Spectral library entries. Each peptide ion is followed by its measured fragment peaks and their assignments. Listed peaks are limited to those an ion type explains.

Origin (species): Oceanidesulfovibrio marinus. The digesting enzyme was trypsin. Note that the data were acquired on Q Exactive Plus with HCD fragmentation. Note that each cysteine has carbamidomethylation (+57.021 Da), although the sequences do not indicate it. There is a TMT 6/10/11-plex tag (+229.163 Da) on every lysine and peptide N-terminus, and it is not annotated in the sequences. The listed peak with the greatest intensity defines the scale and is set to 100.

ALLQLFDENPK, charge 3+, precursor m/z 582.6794
<pre>
101.071   7 <Q immonium>
102.055   4 <E immonium>
120.081   54 <F immonium>
217.082   3 <DE-CO internal>
226.082   4 <EN-H2O internal>
230.170   16 <cleaved tag>
233.165   4 <LF-CO internal>
235.108   2 <FD-CO internal>
237.168   29 <y2^2+>
242.148   2 <LQ internal>
244.093   2 <EN internal>
245.077   11 <DE internal>
261.159   2 <LF internal>
263.102   10 <FD internal>
294.189   2 <y3^2+>
301.207   5 <b1>
359.119   2 <DEN internal>
376.187   6 <LFD internal>
376.275   24 <y1>
386.296   1 <a2>
392.144   3 <FDE internal>
414.291   18 <b2>
473.328   100 <y2>
499.381   1 <a3>
527.375   28 <b3>
587.371   10 <y3>
627.439   4 <a4>
655.434   64 <b4>
698.404   2 <y4-H2O>
699.388   4 <y4-NH3>
716.416   5 <y4>
740.522   2 <a5>
751.494   3 <b5-NH3>
768.518   30 <b5>
814.414   2 <y5-NH3>
831.441   8 <y5>
915.587   5 <b6>
978.509   2 <y6>
1030.614   7 <b7>
1159.657   2 <b8>
</pre>
Est. probability: 99%

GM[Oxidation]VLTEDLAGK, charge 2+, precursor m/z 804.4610
<pre>
230.170   11 <cleaved tag>
287.191   2 <b1>
370.228   1 <b2-CH4SO>
376.275   8 <y1>
415.286   4 <y2-H2O>
433.296   4 <y2>
434.227   1 <b2>
469.297   2 <b3-CH4SO>
504.333   3 <y3>
533.294   1 <b3>
582.384   1 <b4-CH4SO>
617.418   7 <y4>
646.377   1 <b4>
732.444   2 <y5>
772.458   100 <parent-CH4SO^2+>
795.447   3 <parent-H2O^2+>
927.497   4 <b7-CH4SO>
962.535   3 <y7>
991.497   2 <b7>
1075.618   2 <y8>
1111.614   1 <b9-CH4SO>
</pre>
Est. probability: 99%

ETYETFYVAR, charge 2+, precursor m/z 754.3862
<pre>
112.087   8 <R-NH3 immonium>
120.081   52 <F immonium>
136.075   56 <Y immonium>
158.092   18 <y1-NH3>
175.119   100 <y1>
229.129   22 <y2-NH3>
230.170   99 <cleaved tag>
246.156   15 <y2>
328.197   9 <y3-NH3>
331.217   21 <a1>
359.212   53 <b1>
460.258   13 <b2>
745.381   36 <parent-H2O^2+>
752.364   20 <b4>
756.401   19 <y6>
835.403   9 <b5-H2O>
853.413   21 <b5>
885.443   10 <y7>
1000.480   29 <b6>
1048.509   12 <y8>
1149.554   30 <y9>
1163.542   24 <b7>
1262.610   11 <b8>
1333.647   11 <b9>
</pre>
Est. probability: 99%